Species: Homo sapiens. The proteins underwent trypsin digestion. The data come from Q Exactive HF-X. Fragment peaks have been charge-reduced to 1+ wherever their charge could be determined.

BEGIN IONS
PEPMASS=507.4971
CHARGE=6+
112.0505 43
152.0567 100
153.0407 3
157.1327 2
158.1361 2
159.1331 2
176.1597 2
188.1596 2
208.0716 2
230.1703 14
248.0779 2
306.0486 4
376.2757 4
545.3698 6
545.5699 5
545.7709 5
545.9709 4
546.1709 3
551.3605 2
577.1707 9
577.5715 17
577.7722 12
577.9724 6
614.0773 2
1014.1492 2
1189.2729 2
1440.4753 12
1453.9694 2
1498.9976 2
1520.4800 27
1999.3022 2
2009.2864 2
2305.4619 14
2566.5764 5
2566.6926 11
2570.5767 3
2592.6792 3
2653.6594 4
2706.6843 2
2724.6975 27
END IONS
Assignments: y1 at 376.2757, parent++ at 1520.4800, whole tag at 230.1703
Best match: [TMT6plex]-AAATK[TMT6plex]K[TMT6plex]PAPEK[TMT6plex]K[TMT6plex]PAEK[TMT6plex]
How sure: weak, 60%
Observed mass: 3038.939 Da